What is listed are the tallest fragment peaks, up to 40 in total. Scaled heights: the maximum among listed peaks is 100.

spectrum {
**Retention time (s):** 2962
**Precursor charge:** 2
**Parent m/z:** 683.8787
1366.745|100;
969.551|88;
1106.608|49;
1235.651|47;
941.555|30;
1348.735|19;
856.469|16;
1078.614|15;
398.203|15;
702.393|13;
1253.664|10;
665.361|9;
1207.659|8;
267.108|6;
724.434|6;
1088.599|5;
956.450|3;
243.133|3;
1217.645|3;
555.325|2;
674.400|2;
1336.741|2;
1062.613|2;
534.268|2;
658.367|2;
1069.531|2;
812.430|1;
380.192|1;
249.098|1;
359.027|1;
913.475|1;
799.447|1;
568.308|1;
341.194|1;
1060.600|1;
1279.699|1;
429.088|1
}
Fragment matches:
mz,ion
398.20,y3 +HEL
568.31,y5 +GL
665.36,y6 +P
812.43,y7 +F
913.48,y8 +T
341.19,b3 +SPR
555.33,b5 +IT
702.39,b6 +F
799.45,b7 +P
856.47,b8 +G
969.55,b9 +L
1106.61,b10 +H
1235.65,b11 +E
243.13,y2-18
380.19,y3-18
1088.60,b10-18
1217.65,b11-18
674.40,a6
941.56,a9
1078.61,a10
1207.66,a11
1366.75,precursor
249.10,int(HE-18)
267.11,int(HE)
534.27,int(PGLHE)
Possible identities:
#1 SPRITFPGLHEL - 0.99
Modified residues: none
Molecular formula: C63H99N17O17
Error: +1.7 ppm
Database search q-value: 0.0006
Source protein: Tyrosine-protein kinase Lck (LCK, P06239)

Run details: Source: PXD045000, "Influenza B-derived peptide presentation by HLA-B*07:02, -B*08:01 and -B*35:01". Sample source (organism): Homo sapiens. The peptides were measured without protease digestion. Tandem mass spectra were obtained on Q Exactive.